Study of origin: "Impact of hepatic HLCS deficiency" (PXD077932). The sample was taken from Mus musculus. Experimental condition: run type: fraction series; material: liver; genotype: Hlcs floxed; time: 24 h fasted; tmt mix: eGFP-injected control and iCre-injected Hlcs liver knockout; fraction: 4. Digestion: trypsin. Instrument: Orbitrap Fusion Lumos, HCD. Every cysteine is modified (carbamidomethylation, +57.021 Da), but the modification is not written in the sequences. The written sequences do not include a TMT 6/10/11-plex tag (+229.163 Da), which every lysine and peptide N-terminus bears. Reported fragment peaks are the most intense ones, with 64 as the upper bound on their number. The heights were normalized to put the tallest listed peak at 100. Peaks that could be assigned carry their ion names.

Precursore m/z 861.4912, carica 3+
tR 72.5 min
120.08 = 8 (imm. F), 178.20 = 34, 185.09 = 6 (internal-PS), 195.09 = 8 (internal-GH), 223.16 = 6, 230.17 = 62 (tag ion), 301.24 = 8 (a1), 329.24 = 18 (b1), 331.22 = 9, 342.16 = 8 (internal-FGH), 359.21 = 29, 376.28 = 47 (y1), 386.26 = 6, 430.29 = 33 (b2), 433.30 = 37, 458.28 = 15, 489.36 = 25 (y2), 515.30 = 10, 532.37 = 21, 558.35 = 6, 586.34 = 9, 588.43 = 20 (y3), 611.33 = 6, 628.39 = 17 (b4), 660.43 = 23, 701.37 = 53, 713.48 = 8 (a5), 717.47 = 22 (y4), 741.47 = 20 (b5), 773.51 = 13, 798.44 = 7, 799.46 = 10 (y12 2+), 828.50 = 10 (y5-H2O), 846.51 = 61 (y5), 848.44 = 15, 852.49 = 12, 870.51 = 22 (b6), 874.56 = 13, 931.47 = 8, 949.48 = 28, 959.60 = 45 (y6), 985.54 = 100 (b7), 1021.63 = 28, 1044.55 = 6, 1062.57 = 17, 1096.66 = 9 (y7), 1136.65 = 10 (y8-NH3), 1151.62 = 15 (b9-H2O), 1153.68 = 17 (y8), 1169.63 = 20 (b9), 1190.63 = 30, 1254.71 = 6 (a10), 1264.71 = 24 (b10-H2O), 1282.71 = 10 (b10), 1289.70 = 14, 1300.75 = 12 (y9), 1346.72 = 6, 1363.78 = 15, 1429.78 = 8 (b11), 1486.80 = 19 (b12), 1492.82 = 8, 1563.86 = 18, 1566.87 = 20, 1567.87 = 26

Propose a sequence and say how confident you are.
VTPTIEDPSIFGHIEEVLK (0.99)
Looks chimeric with: EVGADFTIQVGK (2+, m/z 861.50): 433.30 y2 | 458.28 b2 | 515.30 b3 | 532.37 y3 | 586.34 b4 | 660.43 y4 | 701.37 b5 | 773.51 y5 | 848.44 b6 | 874.56 y6 | 949.48 b7 | 1021.63 y7 | 1062.57 b8 | 1190.63 b9 | 1289.70 b10 | 1346.72 b11 | 1363.78 y11